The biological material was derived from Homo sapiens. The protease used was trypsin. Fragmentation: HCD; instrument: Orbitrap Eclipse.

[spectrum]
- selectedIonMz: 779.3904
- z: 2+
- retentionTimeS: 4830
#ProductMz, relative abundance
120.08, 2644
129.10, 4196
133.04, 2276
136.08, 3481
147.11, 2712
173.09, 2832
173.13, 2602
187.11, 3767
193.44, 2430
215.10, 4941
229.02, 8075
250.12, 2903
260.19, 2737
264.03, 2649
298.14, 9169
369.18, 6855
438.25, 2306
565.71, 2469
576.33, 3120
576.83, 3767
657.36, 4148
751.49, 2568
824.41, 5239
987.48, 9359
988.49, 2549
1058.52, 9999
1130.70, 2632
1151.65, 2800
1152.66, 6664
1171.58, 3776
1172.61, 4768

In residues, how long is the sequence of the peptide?
14 amino acid residues.

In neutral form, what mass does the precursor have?
The m/z less the proton mass (1.00728), all multiplied by 2, is 1556.766 Da.

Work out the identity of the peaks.
147.11: y1, 260.19: y2, 824.41: y7, 987.48: y8, 1058.52: y9, 1171.58: y10, 215.10: b2, 129.10: y1-H2O, 298.14: b3-H2O, 369.18: b4-H2O, 187.11: a2, 173.09: int(TA), 136.08: imm. Y

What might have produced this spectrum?
DVTALAYSQDAYLK
Est. probability: 99%
Other candidates: nothing close

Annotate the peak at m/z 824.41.
The signal at m/z 824.41 is annotated y7: the last 7 residues (SQDAYLK), charge 1+.

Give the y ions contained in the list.
y1, y2, y7, y8, y9 and y10.

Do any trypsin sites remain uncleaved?
No, none.

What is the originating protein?
Rho GTPase-activating protein 21 (ARHGAP21, Q5T5U3), residues 171 to 184.